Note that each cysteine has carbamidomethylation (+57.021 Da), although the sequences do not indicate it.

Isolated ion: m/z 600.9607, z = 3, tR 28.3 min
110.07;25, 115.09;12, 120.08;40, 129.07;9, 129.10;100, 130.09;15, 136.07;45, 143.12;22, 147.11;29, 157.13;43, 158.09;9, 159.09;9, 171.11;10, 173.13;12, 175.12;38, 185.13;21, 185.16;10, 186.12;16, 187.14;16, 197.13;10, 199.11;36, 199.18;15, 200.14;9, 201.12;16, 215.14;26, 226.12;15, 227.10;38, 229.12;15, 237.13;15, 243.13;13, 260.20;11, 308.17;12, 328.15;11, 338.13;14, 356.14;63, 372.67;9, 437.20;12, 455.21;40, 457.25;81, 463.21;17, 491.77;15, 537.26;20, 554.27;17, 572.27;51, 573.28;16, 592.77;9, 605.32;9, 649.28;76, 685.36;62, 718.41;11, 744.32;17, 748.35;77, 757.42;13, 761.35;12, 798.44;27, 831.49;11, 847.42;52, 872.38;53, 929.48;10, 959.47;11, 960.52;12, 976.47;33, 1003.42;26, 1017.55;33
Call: VHAYTGDQMILDGPQR (very high, 99%)
Modified residues: none
Chemical formula: C77H121N23O25S
Theoretical neutral mass: 1799.8625 Da
Backbone bonds with an ion: 9 of 15
Cleavage: one end was not made by the enzyme
Order taken from the database: V1-H2, Y4-T5, G6-D7, L11-D12, G13-Q15
Peaks accounted for:
110.07;25 = H immonium, 115.09;12 = unassigned, 120.08;40 = unassigned, 129.07;9 = unassigned, 129.10;100 = unassigned, 130.09;15 = unassigned, 136.07;45 = Y immonium, 143.12;22 = unassigned, 147.11;29 = unassigned, 157.13;43 = unassigned, 158.09;9 = y1-NH3, 159.09;9 = unassigned, 171.11;10 = unassigned, 173.13;12 = unassigned, 175.12;38 = y1, 185.13;21 = unassigned, 185.16;10 = unassigned, 186.12;16 = unassigned, 187.14;16 = unassigned, 197.13;10 = unassigned, 199.11;36 = unassigned, 199.18;15 = unassigned, 200.14;9 = unassigned, 201.12;16 = unassigned, 215.14;26 = unassigned, 226.12;15 = unassigned, 227.10;38 = unassigned, 229.12;15 = unassigned, 237.13;15 = b2, 243.13;13 = unassigned, 260.20;11 = unassigned, 308.17;12 = b3, 328.15;11 = unassigned, 338.13;14 = unassigned, 356.14;63 = unassigned, 372.67;9 = b7²⁺, 437.20;12 = unassigned, 455.21;40 = unassigned, 457.25;81 = y4, 463.21;17 = unassigned, 491.77;15 = unassigned, 537.26;20 = unassigned, 554.27;17 = b5-H2O, 572.27;51 = b5, 573.28;16 = unassigned, 592.77;9 = unassigned, 605.32;9 = unassigned, 649.28;76 = unassigned, 685.36;62 = y6, 718.41;11 = unassigned, 744.32;17 = b7, 748.35;77 = unassigned, 757.42;13 = unassigned, 761.35;12 = unassigned, 798.44;27 = y7, 831.49;11 = unassigned, 847.42;52 = unassigned, 872.38;53 = b8, 929.48;10 = y8, 959.47;11 = unassigned, 960.52;12 = unassigned, 976.47;33 = unassigned, 1003.42;26 = b9, 1017.55;33 = unassigned

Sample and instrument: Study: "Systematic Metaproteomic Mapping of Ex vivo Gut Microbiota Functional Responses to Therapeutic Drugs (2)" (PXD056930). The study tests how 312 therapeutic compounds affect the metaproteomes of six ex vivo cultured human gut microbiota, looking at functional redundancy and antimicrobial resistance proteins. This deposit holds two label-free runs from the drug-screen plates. The sample: organism: human gut metagenome; material: feces (ex vivo cultured gut microbiota). The digesting enzyme was trypsin. The spectra come from Orbitrap Exploris 480, and fragmentation was by HCD.